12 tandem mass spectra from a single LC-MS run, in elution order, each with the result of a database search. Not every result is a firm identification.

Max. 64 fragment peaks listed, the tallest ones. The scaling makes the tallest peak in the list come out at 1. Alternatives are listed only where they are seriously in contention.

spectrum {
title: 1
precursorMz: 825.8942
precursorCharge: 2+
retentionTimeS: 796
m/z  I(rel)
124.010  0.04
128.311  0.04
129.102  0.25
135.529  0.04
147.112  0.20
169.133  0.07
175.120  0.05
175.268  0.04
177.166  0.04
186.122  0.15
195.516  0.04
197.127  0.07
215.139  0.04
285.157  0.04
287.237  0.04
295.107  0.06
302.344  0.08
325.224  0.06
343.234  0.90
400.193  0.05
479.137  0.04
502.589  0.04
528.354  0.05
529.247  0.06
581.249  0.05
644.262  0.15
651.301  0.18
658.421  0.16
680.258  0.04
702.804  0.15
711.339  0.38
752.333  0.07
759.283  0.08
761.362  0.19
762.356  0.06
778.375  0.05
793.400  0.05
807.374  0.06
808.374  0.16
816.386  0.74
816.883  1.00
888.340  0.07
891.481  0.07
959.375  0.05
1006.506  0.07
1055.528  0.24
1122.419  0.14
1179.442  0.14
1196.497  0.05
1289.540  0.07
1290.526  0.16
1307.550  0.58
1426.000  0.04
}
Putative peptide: QRDEDDEAYGKPVK isolated at M+1
Assignment confidence: confident
Fragment annotation: parent-NH3++ = 816.883, y3+ = 343.234, parent-H2O++ = 816.386, b11+ = 1307.550, y1-H2O+ = 129.102, y1+ = 147.112, y13++ = 761.362, b11-NH3+ = 1290.526, b12++ = 702.804, b5+ = 644.262, GK internal = 186.122, b9+ = 1122.419, b10+ = 1179.442, b6+ = 759.283, b11-H2O+ = 1289.540, PV internal = 197.127, b13++ = 752.333, b7+ = 888.340, PV-CO internal = 169.133, y9+ = 1006.506, y8+ = 891.481, y3-H2O+ = 325.224, b4+ = 529.247, b8+ = 959.375, b3+ = 400.193, y5+ = 528.354

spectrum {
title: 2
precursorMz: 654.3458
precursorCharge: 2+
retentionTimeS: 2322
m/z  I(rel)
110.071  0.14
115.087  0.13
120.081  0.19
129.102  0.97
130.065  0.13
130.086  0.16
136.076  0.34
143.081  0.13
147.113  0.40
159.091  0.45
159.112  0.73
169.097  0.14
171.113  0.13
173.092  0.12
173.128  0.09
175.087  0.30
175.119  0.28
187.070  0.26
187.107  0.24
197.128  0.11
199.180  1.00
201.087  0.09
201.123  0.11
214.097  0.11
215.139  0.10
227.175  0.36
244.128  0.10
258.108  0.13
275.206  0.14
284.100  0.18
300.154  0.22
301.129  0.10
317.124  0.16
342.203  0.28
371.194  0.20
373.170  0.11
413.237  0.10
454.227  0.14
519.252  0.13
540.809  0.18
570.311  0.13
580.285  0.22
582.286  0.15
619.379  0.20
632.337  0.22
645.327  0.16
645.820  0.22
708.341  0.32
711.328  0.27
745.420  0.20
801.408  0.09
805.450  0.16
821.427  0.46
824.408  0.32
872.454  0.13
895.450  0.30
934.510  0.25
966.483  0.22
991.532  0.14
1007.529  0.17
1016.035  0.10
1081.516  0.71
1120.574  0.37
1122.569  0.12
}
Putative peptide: SVGELLQNQYR isolated at M+1
Assignment confidence: confident
Fragment annotation: a2+ = 159.112, y6+ = 821.427, y9+ = 1120.574, immonium Y = 136.076, b8-NH3+ = 824.408, y5+ = 708.341, y1+ = 175.119, y7+ = 934.510, b2+ = 187.107, GEL internal = 300.154, y4+ = 580.285, parent-NH3++ = 645.327, b2-H2O+ = 169.097, b4+ = 373.170, b3+ = 244.128, GELL internal = 413.237

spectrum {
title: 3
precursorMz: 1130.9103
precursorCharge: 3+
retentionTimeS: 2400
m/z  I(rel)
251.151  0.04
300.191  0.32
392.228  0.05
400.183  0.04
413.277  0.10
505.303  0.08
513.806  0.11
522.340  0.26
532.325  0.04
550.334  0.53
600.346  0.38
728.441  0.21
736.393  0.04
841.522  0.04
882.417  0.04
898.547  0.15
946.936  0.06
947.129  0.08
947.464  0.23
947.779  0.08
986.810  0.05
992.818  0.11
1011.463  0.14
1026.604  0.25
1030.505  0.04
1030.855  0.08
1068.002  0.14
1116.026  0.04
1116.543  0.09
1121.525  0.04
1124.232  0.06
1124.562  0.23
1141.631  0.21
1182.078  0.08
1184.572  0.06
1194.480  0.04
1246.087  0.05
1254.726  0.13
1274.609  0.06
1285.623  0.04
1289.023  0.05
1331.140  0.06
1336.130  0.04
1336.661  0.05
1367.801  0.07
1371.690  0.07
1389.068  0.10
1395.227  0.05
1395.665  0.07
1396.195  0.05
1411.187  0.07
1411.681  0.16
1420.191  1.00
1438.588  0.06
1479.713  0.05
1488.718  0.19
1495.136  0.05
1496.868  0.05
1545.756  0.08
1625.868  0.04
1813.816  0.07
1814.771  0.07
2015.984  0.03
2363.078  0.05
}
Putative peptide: SLVIHPATTTHSQC(+57.02)TEEELLDQGIKPNTIR isolated at M+2
Assignment confidence: confident
Fragment annotation: y25++ = 1420.191, b5+ = 550.334, y5+ = 600.346, b3+ = 300.191, a5+ = 522.340, y9+ = 1026.604, b20++ = 1124.562, y10+ = 1141.631, y6+ = 728.441, y26++ = 1488.718, y25-NH3++ = 1411.681, y8+ = 898.547, b18++ = 1011.463, b19++ = 1068.002, y11+ = 1254.726, y9++ = 513.806, b4+ = 413.277, b21++ = 1182.078, y12+ = 1367.801, y24++ = 1371.690, y25-H2O++ = 1411.187, b23++ = 1274.609, parent-H2O+++ = 1124.232, b24++ = 1331.140, b17++ = 946.936, y20++ = 1184.572, b21+ = 2363.078, y26-H2O++ = 1479.713, b22++ = 1246.087, y13+ = 1496.868, b5-H2O+ = 532.325, y14+ = 1625.868, IH internal = 251.151, b20-NH3++ = 1116.026, y7+ = 841.522, y23++ = 1336.130, y22++ = 1285.623, b16++ = 882.417, y17+ = 2015.984

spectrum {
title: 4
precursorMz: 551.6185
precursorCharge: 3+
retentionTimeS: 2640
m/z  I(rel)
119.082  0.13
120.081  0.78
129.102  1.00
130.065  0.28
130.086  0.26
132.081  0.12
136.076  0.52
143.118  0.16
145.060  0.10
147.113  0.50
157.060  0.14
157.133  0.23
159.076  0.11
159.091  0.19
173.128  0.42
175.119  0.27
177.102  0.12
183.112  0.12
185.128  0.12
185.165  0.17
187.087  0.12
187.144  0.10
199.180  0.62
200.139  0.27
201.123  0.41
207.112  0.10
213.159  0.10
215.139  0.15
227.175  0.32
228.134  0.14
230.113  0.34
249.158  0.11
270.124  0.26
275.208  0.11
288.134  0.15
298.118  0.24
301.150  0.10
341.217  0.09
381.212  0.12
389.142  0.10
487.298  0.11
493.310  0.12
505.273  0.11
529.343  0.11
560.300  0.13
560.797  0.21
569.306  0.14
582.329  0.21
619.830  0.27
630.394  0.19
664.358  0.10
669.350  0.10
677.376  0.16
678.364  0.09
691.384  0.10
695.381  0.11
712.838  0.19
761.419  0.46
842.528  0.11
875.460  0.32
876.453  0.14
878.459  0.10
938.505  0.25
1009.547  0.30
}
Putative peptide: EWVTQASGVW(+15.99)FAKK
Assignment confidence: fairly confident
Fragment annotation: y1-H2O+ = 129.102, immonium F = 120.081, y1+ = 147.113, y9+ = 1009.547, y11++ = 619.830, y1-NH3+ = 130.086, y8+ = 938.505, b2-H2O+ = 298.118, y10-NH3++ = 560.797, immonium W = 159.091, a2+ = 288.134, y10++ = 569.306, y10-H2O++ = 560.300, y4+ = 493.310, y2+ = 275.208, y5+ = 695.381, y9++ = 505.273, TQA internal = 301.150, y5-NH3+ = 678.364

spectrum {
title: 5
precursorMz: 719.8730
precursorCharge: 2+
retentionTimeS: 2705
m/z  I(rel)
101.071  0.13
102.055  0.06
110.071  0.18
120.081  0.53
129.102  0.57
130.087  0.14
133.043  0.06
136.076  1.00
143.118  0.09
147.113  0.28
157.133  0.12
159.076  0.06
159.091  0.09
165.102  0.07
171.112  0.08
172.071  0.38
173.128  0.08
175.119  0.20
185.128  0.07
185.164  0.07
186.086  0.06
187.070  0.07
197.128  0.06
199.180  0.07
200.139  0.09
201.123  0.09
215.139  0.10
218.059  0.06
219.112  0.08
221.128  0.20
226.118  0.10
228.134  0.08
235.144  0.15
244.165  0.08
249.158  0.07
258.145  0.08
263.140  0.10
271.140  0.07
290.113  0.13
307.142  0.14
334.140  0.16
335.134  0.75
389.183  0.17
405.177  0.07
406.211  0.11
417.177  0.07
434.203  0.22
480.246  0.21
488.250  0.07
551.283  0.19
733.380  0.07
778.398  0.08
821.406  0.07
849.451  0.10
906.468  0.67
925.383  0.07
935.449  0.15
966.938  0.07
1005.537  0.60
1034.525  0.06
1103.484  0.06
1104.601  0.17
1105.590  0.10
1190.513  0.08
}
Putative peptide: GNYVVGANIAGFEK
Assignment confidence: confident
Fragment annotation: immonium Y = 136.076, b3+ = 335.134, y9+ = 906.468, y10+ = 1005.537, y1-H2O+ = 129.102, immonium F = 120.081, b2+ = 172.071, y1+ = 147.113, b4+ = 434.203, y4+ = 480.246, y5+ = 551.283, y11+ = 1104.601, GFE internal = 334.140, YV-CO internal = 235.144, y1-NH3+ = 130.087, a3+ = 307.142, IA-CO internal = 157.133, a4+ = 406.211, YV internal = 263.140, y8+ = 849.451, NI-CO internal = 200.139, NI internal = 228.134, y2-H2O+ = 258.145, b4-NH3+ = 417.177, IA internal = 185.128, AGFE internal = 405.177, AN internal = 186.086, immonium E = 102.055

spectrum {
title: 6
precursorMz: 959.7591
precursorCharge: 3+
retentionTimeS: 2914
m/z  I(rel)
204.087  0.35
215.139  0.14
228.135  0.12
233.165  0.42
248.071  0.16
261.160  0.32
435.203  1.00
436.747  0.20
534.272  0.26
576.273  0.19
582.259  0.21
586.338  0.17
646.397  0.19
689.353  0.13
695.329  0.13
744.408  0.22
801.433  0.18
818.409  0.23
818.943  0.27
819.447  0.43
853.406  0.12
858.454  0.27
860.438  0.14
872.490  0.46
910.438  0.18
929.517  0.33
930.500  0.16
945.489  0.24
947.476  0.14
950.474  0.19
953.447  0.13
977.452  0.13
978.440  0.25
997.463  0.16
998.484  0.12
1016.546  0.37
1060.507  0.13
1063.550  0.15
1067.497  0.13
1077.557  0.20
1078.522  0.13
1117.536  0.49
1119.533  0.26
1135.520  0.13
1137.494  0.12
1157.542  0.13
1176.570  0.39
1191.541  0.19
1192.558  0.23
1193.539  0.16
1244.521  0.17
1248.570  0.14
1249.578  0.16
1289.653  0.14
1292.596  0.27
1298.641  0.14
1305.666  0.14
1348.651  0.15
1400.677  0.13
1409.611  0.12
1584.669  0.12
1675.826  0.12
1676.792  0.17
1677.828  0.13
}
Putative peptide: KSC(+57.02)DAC(+57.02)AQC(+57.02)YLNITGGVC(+57.02)PIVDC(+57.02)SK isolated at M+1
Assignment confidence: tentative
Fragment annotation: y12+ = 1292.596, y8+ = 978.440, y7+ = 818.409, y11+ = 1191.541, y21++ = 1193.539, b13+ = 1584.669

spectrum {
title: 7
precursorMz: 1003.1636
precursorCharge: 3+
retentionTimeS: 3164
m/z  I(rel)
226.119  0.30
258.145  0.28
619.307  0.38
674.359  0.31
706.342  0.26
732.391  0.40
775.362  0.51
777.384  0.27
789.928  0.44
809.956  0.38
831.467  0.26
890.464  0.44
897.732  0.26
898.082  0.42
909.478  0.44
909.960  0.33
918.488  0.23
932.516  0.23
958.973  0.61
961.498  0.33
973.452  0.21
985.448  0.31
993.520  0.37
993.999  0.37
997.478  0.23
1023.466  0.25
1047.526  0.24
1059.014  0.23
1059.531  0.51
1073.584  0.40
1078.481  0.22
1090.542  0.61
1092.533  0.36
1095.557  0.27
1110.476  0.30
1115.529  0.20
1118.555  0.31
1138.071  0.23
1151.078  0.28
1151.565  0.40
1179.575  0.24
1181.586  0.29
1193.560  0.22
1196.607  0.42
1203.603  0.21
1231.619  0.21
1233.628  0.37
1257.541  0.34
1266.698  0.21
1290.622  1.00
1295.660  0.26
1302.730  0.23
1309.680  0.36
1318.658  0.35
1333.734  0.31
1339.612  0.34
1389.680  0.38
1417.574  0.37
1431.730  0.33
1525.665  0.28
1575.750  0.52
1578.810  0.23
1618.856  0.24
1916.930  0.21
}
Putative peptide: DKFESVAIAEPMLGEVGDDATVINDDKK isolated at M+1
Assignment confidence: confident
Fragment annotation: y12+ = 1290.622, y18++ = 958.973, b10+ = 1090.542, y15+ = 1575.750, b8+ = 890.464, y6+ = 732.391, y5+ = 619.307, y13+ = 1389.680, b12+ = 1318.658, b9+ = 961.498, b13+ = 1431.730, y10+ = 1118.555, b2-H2O+ = 226.119, SVA internal = 258.145, y22++ = 1151.078, b7+ = 777.384, b6+ = 706.342, y7+ = 831.467, y8+ = 932.516, y20++ = 1059.014, y18+ = 1916.930, y21++ = 1115.529

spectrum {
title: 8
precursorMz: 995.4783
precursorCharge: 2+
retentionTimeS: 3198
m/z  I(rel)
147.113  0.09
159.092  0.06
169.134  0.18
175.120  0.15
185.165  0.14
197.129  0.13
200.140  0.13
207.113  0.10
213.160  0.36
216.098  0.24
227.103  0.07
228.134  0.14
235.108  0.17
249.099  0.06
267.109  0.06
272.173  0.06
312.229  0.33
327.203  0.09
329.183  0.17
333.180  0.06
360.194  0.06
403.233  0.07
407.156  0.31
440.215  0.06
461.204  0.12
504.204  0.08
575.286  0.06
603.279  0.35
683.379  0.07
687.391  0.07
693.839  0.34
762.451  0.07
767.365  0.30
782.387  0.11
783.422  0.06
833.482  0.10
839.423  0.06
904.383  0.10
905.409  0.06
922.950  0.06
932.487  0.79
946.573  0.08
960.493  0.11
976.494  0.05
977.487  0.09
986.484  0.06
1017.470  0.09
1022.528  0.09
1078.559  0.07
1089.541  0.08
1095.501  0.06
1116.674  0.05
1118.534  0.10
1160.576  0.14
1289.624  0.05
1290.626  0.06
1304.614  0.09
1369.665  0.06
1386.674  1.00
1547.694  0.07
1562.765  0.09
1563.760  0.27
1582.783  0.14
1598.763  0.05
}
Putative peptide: YAGDPVPEAEC(+57.02)LANVVER isolated at M+1
Assignment confidence: confident
Fragment annotation: y12+ = 1386.674, b6+ = 603.279, y12++ = 693.839, b4+ = 407.156, b2+ = 235.108, y1+ = 175.120, y14+ = 1582.783, y10+ = 1160.576, y8+ = 960.493, a2+ = 207.113, y9+ = 1089.541, b5+ = 504.204, y6+ = 687.391, y3+ = 403.233, y11+ isotope = 1290.626, a6+ = 575.286, y12-NH3+ = 1369.665, y11+ = 1289.624

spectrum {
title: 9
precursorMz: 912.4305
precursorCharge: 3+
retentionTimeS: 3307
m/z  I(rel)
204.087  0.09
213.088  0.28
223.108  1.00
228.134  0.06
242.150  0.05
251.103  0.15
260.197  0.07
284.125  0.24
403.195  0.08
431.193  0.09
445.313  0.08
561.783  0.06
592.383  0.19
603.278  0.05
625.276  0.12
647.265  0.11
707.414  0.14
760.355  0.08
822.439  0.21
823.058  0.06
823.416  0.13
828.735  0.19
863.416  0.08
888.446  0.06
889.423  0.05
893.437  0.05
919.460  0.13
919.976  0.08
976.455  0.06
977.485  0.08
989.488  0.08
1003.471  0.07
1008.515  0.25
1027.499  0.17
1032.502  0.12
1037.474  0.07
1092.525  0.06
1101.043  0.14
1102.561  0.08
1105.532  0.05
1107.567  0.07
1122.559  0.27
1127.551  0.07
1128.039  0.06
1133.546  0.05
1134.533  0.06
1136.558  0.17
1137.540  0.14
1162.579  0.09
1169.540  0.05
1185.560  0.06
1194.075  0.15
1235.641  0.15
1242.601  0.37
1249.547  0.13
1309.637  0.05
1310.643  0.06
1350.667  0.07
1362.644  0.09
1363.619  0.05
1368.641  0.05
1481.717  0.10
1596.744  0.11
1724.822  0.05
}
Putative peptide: SYPDAFTDLKDMDINWDDFGKLK isolated at M+1
Assignment confidence: confident
Fragment annotation: a2+ = 223.108, y21++ = 1242.601, PD internal = 213.088, y9+ = 1122.559, y8+ = 1008.515, PDA internal = 284.125, y7+ = 822.439, y5+ = 592.383, y21+++ = 828.735, y17++ = 1027.499, y19++ = 1136.558, y20++ = 1194.075, y10+ = 1235.641, b2+ = 251.103, y6+ = 707.414, y18++ = 1101.043, y15++ = 919.460, PDAFTD internal = 647.265, y13+ = 1596.744, y12+ = 1481.717, PDAF internal = 431.193, y4+ = 445.313, y11+ = 1350.667, y2+ = 260.197, y19-H2O++ = 1127.551, y19-NH3++ = 1128.039, IN internal = 228.134, y18-NH3++ = 1092.525, y20-NH3++ = 1185.560, y9++ = 561.783, y14+ = 1724.822, y9-NH3+ = 1105.532

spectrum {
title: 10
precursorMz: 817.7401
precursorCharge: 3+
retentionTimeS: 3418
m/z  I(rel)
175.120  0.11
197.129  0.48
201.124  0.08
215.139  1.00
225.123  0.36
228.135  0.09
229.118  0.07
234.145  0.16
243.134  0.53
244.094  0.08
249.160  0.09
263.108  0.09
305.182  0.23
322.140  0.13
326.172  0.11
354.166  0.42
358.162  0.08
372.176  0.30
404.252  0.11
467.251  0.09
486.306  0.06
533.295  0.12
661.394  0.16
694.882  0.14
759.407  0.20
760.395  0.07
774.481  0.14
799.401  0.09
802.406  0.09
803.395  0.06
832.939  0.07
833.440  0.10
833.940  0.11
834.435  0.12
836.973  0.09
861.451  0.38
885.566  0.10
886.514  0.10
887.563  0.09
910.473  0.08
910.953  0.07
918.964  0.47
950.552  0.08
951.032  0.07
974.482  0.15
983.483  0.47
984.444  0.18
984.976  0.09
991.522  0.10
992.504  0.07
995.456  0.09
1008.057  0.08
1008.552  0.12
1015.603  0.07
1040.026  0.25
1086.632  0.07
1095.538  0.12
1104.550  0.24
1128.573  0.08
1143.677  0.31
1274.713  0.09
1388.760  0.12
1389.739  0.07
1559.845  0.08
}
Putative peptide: EIELEDGFENMGAQLIKEVASK isolated at M+1
Assignment confidence: tentative
Next best: EIELEDGFENMGAQIIKEVASK isolated at M+1, tentative
Fragment annotation, assuming the first: a2+ = 215.139, b2+ = 243.134, y17++ = 918.964, y18++ = 983.483, b3-H2O+ = 354.166, y16++ = 861.451, b2-H2O+ = 225.123, y11+ = 1143.677, b3+ = 372.176, y19++ = 1040.026, y20++ = 1104.550, y3+ = 305.182, y14++ = 759.407, y2+ = 234.145, y6+ = 661.394, y18-H2O++ = 974.482, y13++ = 694.882, y7+ = 774.481, y15++ 3rd isotope = 834.435, y20-H2O++ = 1095.538, y5+ = 533.295, y13+ = 1388.760, y15++ 2nd isotope = 833.940, y4+ = 404.252, y15++ isotope = 833.440, y12+ = 1274.713, b4-H2O+ = 467.251, y8+ = 887.563, EV-CO internal = 201.124, LED internal = 358.162, EN internal = 244.094, EV internal = 229.118, y15++ = 832.939

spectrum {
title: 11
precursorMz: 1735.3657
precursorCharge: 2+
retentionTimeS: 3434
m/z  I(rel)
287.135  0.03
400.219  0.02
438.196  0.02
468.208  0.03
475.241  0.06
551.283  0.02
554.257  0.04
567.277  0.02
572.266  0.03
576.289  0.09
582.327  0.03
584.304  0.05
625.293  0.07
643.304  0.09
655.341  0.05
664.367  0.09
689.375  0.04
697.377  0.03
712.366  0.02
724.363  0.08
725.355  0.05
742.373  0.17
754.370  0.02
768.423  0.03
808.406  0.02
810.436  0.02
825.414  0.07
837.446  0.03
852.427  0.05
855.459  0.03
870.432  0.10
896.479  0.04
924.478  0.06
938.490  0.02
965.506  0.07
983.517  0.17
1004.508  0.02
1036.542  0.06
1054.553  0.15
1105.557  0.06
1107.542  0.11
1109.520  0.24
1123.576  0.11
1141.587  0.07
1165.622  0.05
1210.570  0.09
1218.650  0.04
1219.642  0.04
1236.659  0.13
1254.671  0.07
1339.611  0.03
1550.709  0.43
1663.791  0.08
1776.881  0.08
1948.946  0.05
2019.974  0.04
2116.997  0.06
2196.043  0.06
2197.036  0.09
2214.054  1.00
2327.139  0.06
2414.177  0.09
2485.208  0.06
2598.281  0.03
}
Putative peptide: SAQLGDAVQLASLPPAGDILPNETPC(+57.02)YITGWGR isolated at M+2
Assignment confidence: confident
Fragment annotation: y20+ = 2214.054, y13+ = 1550.709, y9+ = 1109.520, b10+ = 983.517, b8+ = 742.373, b11+ = 1054.553, b13-H2O+ = 1236.659, b12-H2O+ = 1123.576, y20++ = 1107.542, b9+ = 870.432, y10+ = 1210.570, b7+ = 643.304, y20-NH3+ = 2197.036, y5+ = 576.289, y22+ = 2414.177, y15+ = 1776.881, y14+ = 1663.791, b8-H2O+ = 724.363, b12+ = 1141.587, b7-H2O+ = 625.293, b10-H2O+ = 965.506, b13+ = 1254.671, y4+ = 475.241, b11-H2O+ = 1036.542, y19+ = 2116.997, y23+ = 2485.208, y20-H2O+ = 2196.043, y21+ = 2327.139, y18+ = 2019.974, b6-H2O+ = 554.257, y6+ = 689.375, b6+ = 572.266, b3+ = 287.135, y11+ = 1339.611, b4+ = 400.219, PPAGD internal = 438.196, PPAGDI internal = 551.283

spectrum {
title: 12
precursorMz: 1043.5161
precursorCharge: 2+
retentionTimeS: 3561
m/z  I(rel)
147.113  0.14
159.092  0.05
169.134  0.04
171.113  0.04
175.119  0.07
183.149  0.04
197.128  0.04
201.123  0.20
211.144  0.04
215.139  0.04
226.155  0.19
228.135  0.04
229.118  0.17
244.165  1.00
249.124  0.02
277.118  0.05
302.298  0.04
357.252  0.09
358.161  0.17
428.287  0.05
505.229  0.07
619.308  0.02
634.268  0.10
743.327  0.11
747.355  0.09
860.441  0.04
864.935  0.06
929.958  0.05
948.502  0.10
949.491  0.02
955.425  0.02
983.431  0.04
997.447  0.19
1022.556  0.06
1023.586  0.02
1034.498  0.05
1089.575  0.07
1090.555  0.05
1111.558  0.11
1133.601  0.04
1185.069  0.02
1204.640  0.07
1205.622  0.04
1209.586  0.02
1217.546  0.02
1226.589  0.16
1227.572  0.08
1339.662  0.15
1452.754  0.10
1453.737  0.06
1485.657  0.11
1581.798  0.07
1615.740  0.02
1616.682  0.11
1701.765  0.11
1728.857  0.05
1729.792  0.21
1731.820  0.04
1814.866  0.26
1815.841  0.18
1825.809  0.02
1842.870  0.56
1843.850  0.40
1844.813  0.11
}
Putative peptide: DIEFELLDYGPNGMLLPK and a sodium ion in place of a proton (+21.982 Da), position not fixed by the fragments
Assignment confidence: fairly confident
Fragment annotation: y2+ = 244.165, b16+ = 1842.870, a16+ = 1814.866, b15+ = 1729.792, a2+ = 201.123, b8+ = 997.447, y2-H2O+ = 226.155, b3+ = 358.161, b2+ = 229.118, y11+ = 1226.589, y12+ = 1339.662, y1+ = 147.113, b13+ = 1485.657, b14+ = 1616.682, b5+ = 634.268, y13+ = 1452.754, y3+ = 357.252, b6+ = 747.355, y10+ = 1089.575, y14+ = 1581.798, b4+ = 505.229, y15++ = 864.935, EF internal = 277.118, parent-H2O++ = 1034.498, y15+ = 1728.857, LP internal = 211.144, b7+ = 860.441, LP-CO internal = 183.149, EF-CO internal = 249.124, b16-NH3+ = 1825.809, b10+ = 1217.546

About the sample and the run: Digestion: trypsin.